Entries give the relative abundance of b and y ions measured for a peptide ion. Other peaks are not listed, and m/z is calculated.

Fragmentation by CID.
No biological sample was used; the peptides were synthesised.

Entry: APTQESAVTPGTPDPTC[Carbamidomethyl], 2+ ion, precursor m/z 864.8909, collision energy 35
[377.1489, 2.0] [y3];
[492.1759, 1.0] [y4];
[589.2286, 12.0] [y5];
[614.2780, 1.0] [b6];
[685.3151, 3.0] [b7];
[690.2763, 2.0] [y6];
[784.3835, 79.0] [b8];
[844.3505, 100.0] [y8];
[885.4312, 52.0] [b9];
[945.3982, 95.0] [y9];
[1039.5055, 1.0] [b11];
[1044.4667, 2.0] [y10];
[1140.5531, 12.0] [b12];
[1352.6328, 1.0] [b14]

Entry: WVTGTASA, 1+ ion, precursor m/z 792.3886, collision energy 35
[286.1550, 3.4] [b2];
[349.1718, 3.4] [y4];
[387.2027, 4.6] [b3];
[406.1932, 6.9] [y5];
[444.2242, 4.6] [b4];
[507.2409, 98.8] [y6];
[545.2719, 28.7] [b5];
[606.3093, 3.4] [y7];
[616.3090, 100.0] [b6];
[703.3409, 44.8] [b7]

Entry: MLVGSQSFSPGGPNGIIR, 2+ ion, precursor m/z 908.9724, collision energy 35
[288.2030, 2.0] [y2];
[344.2002, 1.0] [b3];
[401.2217, 1.0] [b4];
[458.3085, 4.0] [y4];
[488.2537, 1.0] [b5];
[557.8038, 1.0] [y11++];
[572.3515, 1.0] [y5];
[616.3123, 4.0] [b6];
[665.3491, 2.0] [y13++];
[669.4042, 9.0] [y6];
[703.3444, 5.0] [b7];
[726.4257, 7.0] [y7];
[737.3759, 11.0] [y15++];
[783.4471, 5.0] [y8];
[786.9101, 26.0] [y16++];
[843.4521, 3.0] [y17++];
[850.4128, 12.0] [b8];
[880.4999, 100.0] [y9];
[937.4448, 18.0] [b9];
[967.5320, 56.0] [y10];
[1091.5190, 3.0] [b11];
[1114.6003, 18.0] [y11];
[1148.5405, 4.0] [b12];
[1201.6324, 22.0] [y12];
[1329.6909, 5.0] [y13];
[1359.6361, 2.0] [b14];
[1416.6576, 4.0] [b15];
[1473.7445, 5.0] [y15];
[1529.7417, 3.0] [b16];
[1642.8258, 5.0] [b17]

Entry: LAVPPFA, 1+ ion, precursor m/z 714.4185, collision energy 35
[237.1234, 1.0] [y2];
[334.1761, 4.0] [y3];
[431.2289, 100.0] [y4];
[530.2973, 10.0] [y5];
[625.3708, 7.0] [b6]

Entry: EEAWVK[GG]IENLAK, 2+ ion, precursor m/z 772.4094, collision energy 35
[259.0925, 4.0] [b2];
[330.1296, 8.0] [b3];
[331.2340, 9.0] [y3];
[344.2054, 3.0] [y6++];
[429.2112, 5.0] [b6++];
[445.2769, 21.0] [y4];
[465.2744, 8.0] [y7++];
[485.7533, 7.0] [b7++];
[514.8086, 24.0] [y8++];
[516.2089, 11.0] [b4];
[550.2745, 6.0] [b8++];
[574.3195, 34.0] [y5];
[607.8482, 41.0] [y9++];
[615.2773, 20.0] [b5];
[643.3668, 42.0] [y10++];
[663.8381, 12.0] [b10++];
[687.4036, 76.0] [y6];
[699.3566, 14.0] [b11++];
[707.8881, 29.0] [y11++];
[857.4152, 11.0] [b6];
[929.5414, 100.0] [y7];
[970.4993, 14.0] [b7];
[1028.6099, 67.0] [y8];
[1099.5419, 10.0] [b8];
[1213.5847, 6.0] [b9];
[1214.6892, 15.0] [y9];
[1285.7263, 2.0] [y10];
[1326.6688, 4.0] [b10];
[1397.7059, 14.0] [b11];
[1414.7689, 4.0] [y11]

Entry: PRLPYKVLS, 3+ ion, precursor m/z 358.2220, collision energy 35
[106.0499, 8.0] [y1];
[184.1263, 3.0] [b3++];
[219.1339, 19.0] [y2];
[232.6526, 7.0] [b4++];
[254.1611, 14.0] [b2];
[305.1840, 3.0] [y5++];
[314.1843, 100.0] [b5++];
[318.2024, 1.0] [y3];
[367.2452, 19.0] [b3];
[378.2318, 8.0] [b6++];
[410.2524, 3.0] [y7++];
[427.7660, 24.0] [b7++];
[446.2973, 18.0] [y4];
[464.2980, 1.0] [b4];
[484.3080, 98.0] [b8++];
[488.3029, 18.0] [y8++];
[609.3607, 12.0] [y5];
[627.3613, 8.0] [b5];
[706.4134, 2.0] [y6];
[755.4563, 6.0] [b6]

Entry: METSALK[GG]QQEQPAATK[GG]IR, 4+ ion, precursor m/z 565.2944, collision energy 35
[258.4925, 4.0] [y6+++];
[261.0904, 2.0] [b2];
[290.8434, 1.0] [y7+++];
[351.7165, 2.0] [y5++];
[387.2350, 10.0] [y6++];
[419.2299, 2.0] [y10+++];
[435.7614, 34.0] [y7++];
[449.1701, 2.0] [b4];
[499.7907, 5.0] [y8++];
[502.2475, 12.0] [b8++];
[520.2072, 9.0] [b5];
[542.6288, 2.0] [y12+++];
[566.2768, 9.0] [b9++];
[631.3886, 69.0] [y4];
[633.0132, 22.0] [y15+++];
[657.6582, 5.0] [b16+++];
[694.8274, 18.0] [b11++];
[695.3529, 32.0] [b17+++];
[702.4257, 100.0] [y5];
[709.7100, 20.0] [y17+++];
[743.3538, 10.0] [b12++];
[773.4628, 14.0] [y6];
[778.8723, 5.0] [b13++];
[813.4395, 17.0] [y12++];
[814.3909, 8.0] [b14++];
[864.9147, 3.0] [b15++];
[870.5156, 70.0] [y7];
[875.4291, 7.0] [b7];
[905.5001, 6.0] [y14++];
[949.0161, 2.0] [y15++];
[998.5742, 3.0] [y8];
[999.5400, 2.0] [y16++];
[1003.4877, 2.0] [b8];
[1131.5463, 1.0] [b9]

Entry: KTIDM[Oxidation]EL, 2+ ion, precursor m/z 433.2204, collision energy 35
[132.1019, 11.0] [y1];
[230.1499, 5.0] [b2];
[261.1445, 11.0] [y2];
[303.1518, 2.0] [b5++];
[343.2340, 29.0] [b3];
[367.6731, 29.0] [b6++];
[408.1799, 14.0] [y3];
[458.2609, 17.0] [b4];
[523.2068, 34.0] [y4];
[605.2963, 32.0] [b5];
[636.2909, 7.0] [y5];
[734.3389, 100.0] [b6];
[737.3386, 3.0] [y6]

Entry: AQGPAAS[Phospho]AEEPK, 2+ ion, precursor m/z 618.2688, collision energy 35
[200.1030, 25.0] [b2];
[244.1656, 46.0] [y2];
[257.1244, 14.0] [b3];
[354.1772, 1.0] [b4];
[373.2082, 14.0] [y3];
[425.2143, 5.0] [b5];
[441.6839, 8.0] [y8++];
[490.2102, 21.0] [y9++];
[496.2514, 18.0] [b6];
[502.2508, 8.0] [y4];
[518.7210, 100.0] [y10++];
[573.2878, 12.0] [y5];
[582.7502, 13.0] [y11++];
[663.2498, 2.0] [b7];
[740.2863, 33.0] [y6];
[811.3234, 14.0] [y7];
[863.3295, 10.0] [b9];
[882.3605, 10.0] [y8];
[979.4132, 26.0] [y9];
[992.3721, 33.0] [b10];
[1036.4347, 87.0] [y10];
[1089.4248, 2.0] [b11]

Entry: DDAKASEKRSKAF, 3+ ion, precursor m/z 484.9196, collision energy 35
[166.0863, 5.5] [y1];
[231.0612, 5.5] [b2];
[237.1234, 2.7] [y2];
[359.1561, 4.1] [b7++];
[368.7269, 100.0] [y6++];
[423.2036, 12.3] [b8++];
[430.1932, 4.1] [b4];
[433.2481, 2.7] [y7++];
[452.2504, 4.1] [y4];
[476.7642, 11.0] [y8++];
[501.2303, 2.7] [b5];
[512.2827, 56.2] [y9++];
[544.7702, 12.3] [b10++];
[576.3302, 13.7] [y10++];
[588.2624, 1.4] [b6];
[608.3515, 2.7] [y5];
[608.8177, 8.2] [b11++];
[611.8488, 15.1] [y11++];
[644.3362, 6.8] [b12++];
[669.3622, 2.7] [y12++];
[717.3050, 5.5] [b7];
[736.4464, 1.4] [y6]

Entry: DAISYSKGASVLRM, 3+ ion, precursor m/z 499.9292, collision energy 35
[150.0583, 2.0] [y1];
[187.0713, 9.0] [b2];
[259.6596, 1.0] [y4++];
[300.1554, 15.0] [b3];
[303.1756, 3.0] [y5++];
[306.1594, 2.0] [y2];
[367.2049, 1.0] [y7++];
[383.1925, 2.0] [b7++];
[387.1874, 9.0] [b4];
[411.7032, 5.0] [b8++];
[419.2435, 15.0] [y3];
[431.2524, 2.0] [y8++];
[447.2218, 8.0] [b9++];
[474.7684, 11.0] [y9++];
[490.7378, 6.0] [b10++];
[518.3119, 4.0] [y4];
[540.2720, 7.0] [b11++];
[550.2507, 1.0] [b5];
[556.3000, 29.0] [y10++];
[596.8140, 3.0] [b12++];
[599.8161, 100.0] [y11++];
[605.3439, 9.0] [y5];
[656.3581, 33.0] [y12++];
[674.8646, 18.0] [b13++];
[676.3810, 4.0] [y6];
[691.8766, 1.0] [y13++];
[733.4025, 2.0] [y7];
[822.3992, 1.0] [b8];
[893.4363, 2.0] [b9]